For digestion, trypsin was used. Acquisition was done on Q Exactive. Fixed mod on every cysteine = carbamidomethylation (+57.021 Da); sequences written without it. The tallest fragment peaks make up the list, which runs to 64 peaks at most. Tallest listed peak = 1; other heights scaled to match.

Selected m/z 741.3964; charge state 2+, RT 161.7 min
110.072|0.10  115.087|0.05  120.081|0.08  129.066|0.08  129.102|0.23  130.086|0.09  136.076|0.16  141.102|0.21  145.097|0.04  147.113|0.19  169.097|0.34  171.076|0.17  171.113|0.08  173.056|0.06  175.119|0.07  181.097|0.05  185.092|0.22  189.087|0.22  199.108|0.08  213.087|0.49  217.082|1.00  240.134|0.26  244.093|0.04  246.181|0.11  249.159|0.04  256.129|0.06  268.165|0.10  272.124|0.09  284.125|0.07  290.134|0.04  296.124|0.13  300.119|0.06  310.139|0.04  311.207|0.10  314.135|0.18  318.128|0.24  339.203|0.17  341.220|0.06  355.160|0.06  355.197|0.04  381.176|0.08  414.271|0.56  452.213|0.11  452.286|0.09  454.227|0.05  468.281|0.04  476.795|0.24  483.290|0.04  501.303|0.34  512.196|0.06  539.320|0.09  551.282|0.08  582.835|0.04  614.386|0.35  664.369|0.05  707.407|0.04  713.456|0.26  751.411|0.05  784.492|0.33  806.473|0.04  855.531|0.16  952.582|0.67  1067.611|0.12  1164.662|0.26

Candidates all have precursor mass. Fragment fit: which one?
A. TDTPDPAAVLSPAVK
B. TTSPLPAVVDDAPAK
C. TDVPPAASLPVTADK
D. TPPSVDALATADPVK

The answer is A. Match counts for b and y ions: 15 for A, 2 for B, 2 for C and 3 for D.

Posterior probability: 99%
Identified fragments:
m/z 129.102: y1-H2O
m/z 130.086: y1-NH3
m/z 141.102: int. PA-CO
m/z 147.113: y1
m/z 169.097: int. PA
m/z 171.113: int. AV
m/z 181.097: int. TP-H2O
m/z 185.092: int. SP
m/z 189.087: a2
m/z 199.108: int. TP
m/z 213.087: int. PD
m/z 217.082: b2
m/z 240.134: int. PAA
m/z 246.181: y2
m/z 256.129: int. SPA
m/z 268.165: int. PAV
m/z 284.125: int. DPA
m/z 290.134: a3
m/z 296.124: int. DTP-H2O
m/z 300.119: b3-H2O
m/z 310.139: int. PDP
m/z 314.135: int. DTP
m/z 318.128: b3
m/z 339.203: int. PAAV
m/z 355.160: int. DPAA
m/z 355.197: int. SPAV
m/z 381.176: int. PDPA
m/z 414.271: y4
m/z 452.213: int. PDPAA
m/z 452.286: int. PAAVL
m/z 468.281: y10-NH3^2
m/z 476.795: y10^2
m/z 483.290: y5-H2O
m/z 501.303: y5
m/z 512.196: b5-H2O
m/z 539.320: int. PAAVLS
m/z 551.282: int. PDPAAV
m/z 582.835: y12^2
m/z 614.386: y6
m/z 713.456: y7
m/z 784.492: y8
m/z 855.531: y9
m/z 952.582: y10
m/z 1067.611: y11
m/z 1164.662: y12